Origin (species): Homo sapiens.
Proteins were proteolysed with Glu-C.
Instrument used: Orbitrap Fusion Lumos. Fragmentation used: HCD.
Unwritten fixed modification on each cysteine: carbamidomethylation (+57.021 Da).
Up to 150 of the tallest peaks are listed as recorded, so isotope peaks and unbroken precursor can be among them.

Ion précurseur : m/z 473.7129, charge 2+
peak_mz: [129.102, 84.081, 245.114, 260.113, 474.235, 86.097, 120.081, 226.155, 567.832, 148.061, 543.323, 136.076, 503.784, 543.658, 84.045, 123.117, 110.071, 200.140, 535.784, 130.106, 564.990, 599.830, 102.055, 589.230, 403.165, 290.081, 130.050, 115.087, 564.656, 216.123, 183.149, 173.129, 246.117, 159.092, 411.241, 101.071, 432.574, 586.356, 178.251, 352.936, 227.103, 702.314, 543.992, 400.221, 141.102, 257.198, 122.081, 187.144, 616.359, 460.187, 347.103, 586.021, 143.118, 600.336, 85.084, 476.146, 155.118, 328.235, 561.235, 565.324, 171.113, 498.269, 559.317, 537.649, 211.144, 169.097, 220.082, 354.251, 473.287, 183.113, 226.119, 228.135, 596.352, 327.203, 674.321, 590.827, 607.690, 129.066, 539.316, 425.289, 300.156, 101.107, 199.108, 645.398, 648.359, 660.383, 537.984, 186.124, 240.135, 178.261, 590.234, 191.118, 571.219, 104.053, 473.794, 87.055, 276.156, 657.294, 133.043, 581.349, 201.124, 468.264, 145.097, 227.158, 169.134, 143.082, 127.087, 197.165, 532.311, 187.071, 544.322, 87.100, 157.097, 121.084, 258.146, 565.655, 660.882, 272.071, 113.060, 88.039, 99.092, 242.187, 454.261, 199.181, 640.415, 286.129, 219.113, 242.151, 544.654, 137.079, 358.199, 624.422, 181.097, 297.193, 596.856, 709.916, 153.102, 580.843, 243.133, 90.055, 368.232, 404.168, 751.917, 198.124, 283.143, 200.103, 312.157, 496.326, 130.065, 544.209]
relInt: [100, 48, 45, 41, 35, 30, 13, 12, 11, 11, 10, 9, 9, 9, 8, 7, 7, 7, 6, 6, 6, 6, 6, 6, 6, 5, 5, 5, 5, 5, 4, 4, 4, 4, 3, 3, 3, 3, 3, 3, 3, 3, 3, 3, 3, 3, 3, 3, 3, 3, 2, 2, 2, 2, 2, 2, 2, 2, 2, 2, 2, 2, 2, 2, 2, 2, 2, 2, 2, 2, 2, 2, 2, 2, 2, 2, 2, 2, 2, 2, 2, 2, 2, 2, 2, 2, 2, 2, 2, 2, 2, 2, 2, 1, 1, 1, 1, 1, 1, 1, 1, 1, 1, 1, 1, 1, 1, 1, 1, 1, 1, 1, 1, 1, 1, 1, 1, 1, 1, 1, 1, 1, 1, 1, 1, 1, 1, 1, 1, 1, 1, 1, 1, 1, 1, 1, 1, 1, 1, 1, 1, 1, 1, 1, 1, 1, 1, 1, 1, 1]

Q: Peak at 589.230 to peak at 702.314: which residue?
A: The spacing of 113.084 matches leucine or isoleucine (L/I), whose residue mass is 113.084.

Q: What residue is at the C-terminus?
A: E = glutamate.

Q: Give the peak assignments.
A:
  84.045 imm E-H2O
  86.097 imm L/I
  87.100 imm L/I iso1
  102.055 imm E
  130.050 y1-H2O
  133.043 imm C(cam)
  143.118 a2
  148.061 y1
  153.102 b2-H2O
  171.113 b2
  227.103 y2-H2O
  245.114 y2
  246.117 y2 iso1
  300.156 b3
  358.199 y3
  460.187 b4
  561.235 a5
  571.219 b5-H2O
  589.230 b5
  590.234 b5 iso1
  674.321 a6
  702.314 b6

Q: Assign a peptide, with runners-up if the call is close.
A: LGECELPE (0.99)